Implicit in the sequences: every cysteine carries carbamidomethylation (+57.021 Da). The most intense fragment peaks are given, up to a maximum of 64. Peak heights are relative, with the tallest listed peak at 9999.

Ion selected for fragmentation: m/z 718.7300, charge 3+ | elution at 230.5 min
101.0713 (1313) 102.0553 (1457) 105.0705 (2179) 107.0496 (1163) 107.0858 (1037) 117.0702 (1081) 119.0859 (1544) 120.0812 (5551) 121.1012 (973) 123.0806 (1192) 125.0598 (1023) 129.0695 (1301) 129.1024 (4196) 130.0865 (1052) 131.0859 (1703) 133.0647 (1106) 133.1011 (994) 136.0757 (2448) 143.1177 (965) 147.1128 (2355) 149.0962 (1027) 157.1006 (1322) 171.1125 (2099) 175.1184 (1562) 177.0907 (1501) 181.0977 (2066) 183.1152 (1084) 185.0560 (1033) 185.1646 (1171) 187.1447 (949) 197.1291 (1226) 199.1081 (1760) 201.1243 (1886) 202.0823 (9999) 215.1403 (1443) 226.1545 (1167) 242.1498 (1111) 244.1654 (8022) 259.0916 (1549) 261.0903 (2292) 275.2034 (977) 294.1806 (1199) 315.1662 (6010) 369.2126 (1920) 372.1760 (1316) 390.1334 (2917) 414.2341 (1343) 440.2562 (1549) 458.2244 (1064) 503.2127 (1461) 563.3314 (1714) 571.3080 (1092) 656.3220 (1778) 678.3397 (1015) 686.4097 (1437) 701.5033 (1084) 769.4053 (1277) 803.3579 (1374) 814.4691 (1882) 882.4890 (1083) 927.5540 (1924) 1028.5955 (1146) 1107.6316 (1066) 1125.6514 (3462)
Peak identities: Imm-Q = 101.0713; Imm-E = 102.0553; y1-18 = 129.1024; y1-17 = 130.0865; y1 = 147.1128; b2-17 = 185.0560; b2 = 202.0823; y2-18 = 226.1545; y2 = 244.1654; b3 = 315.1662; internal EEL = 372.1760; internal MEE = 390.1334; b4 = 414.2341; internal LQTD = 458.2244; y10^2+ = 563.3314; internal PTLQTD = 656.3220; y6 = 686.4097; b7 = 803.3579; y7 = 814.4691; y8 = 927.5540; y9 = 1028.5955; y10-18 = 1107.6316; y10 = 1125.6514
Possible sequences:
1. SNLVMEELLPTLQTDLLPK - 99%
Modified residues: none
Theoretical neutral mass: 2153.1654 Da
Share of listed intensity explained: 49%
Cleavages seen: 11 of 18
Protein's organism: Homo sapiens
Neutral mass: 2153.168 Da
Stretches of unproven order: S1-N2, M5-E7, T14-L17

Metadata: The sample was obtained from Homo sapiens. Sample details: material: peripheral blood mononuclear cells; treatment: untreated control; extract: cytoplasmic proteins; method: LC-MS/MS, Q Exactive. Fragmentation mode: HCD.